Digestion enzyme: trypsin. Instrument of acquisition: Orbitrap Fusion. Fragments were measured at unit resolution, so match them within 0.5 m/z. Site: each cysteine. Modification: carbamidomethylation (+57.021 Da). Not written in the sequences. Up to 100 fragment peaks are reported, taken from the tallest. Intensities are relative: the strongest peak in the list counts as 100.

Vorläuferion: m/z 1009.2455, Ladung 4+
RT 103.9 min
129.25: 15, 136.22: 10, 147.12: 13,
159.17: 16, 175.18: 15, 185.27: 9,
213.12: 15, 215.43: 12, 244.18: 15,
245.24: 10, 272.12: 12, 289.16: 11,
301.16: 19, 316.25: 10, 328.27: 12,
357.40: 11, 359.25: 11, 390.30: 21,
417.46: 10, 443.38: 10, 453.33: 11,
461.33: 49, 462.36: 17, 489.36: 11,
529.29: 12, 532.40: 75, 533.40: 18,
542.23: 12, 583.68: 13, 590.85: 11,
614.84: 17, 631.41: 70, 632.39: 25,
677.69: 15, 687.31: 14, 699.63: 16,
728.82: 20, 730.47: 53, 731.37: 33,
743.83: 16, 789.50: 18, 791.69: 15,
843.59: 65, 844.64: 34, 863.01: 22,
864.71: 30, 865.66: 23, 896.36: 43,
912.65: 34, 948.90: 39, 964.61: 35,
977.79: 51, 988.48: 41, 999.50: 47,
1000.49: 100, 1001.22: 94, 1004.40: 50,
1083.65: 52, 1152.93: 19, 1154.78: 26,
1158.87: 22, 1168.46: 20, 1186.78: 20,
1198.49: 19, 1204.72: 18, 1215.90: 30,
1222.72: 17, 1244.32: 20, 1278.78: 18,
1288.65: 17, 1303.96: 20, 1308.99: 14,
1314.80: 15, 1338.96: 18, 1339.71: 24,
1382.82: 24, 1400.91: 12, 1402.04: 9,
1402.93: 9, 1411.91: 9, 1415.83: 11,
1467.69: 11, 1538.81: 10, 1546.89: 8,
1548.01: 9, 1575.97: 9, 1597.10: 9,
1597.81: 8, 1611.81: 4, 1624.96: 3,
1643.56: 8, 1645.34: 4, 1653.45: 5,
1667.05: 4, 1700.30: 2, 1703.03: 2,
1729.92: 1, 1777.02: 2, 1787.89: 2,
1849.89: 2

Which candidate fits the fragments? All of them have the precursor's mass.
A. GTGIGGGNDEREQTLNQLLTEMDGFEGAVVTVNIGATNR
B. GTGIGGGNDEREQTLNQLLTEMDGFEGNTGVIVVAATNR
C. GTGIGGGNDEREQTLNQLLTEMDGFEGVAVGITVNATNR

Answer: B
For the b and y ions, the match counts are 19 for A, 23 for B and 16 for C.

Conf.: near certain, 99%
Ions assigned: b2 = 159.17, y1 = 175.18, y2 = 289.16, y6++ = 316.25, y3 = 390.30, b6 = 443.38, y4 = 461.33, y4 13C = 462.36, y5 = 532.40, y5 13C = 533.40, y6 = 631.41, y6 13C = 632.39, y7 = 730.47, y7 13C = 731.37, y8 = 843.59, y8 13C = 844.64, b17++ = 864.71, b19++ = 977.79, y10 = 999.50, b21-H2O++ or y11-NH3 = 1083.65, b23++ = 1215.90, b24++ = 1244.32, y14 = 1400.91, y14 13C = 1402.04, b28++ or b15-H2O = 1467.69, b30++ = 1546.89, y15 = 1548.01, y30++ = 1653.45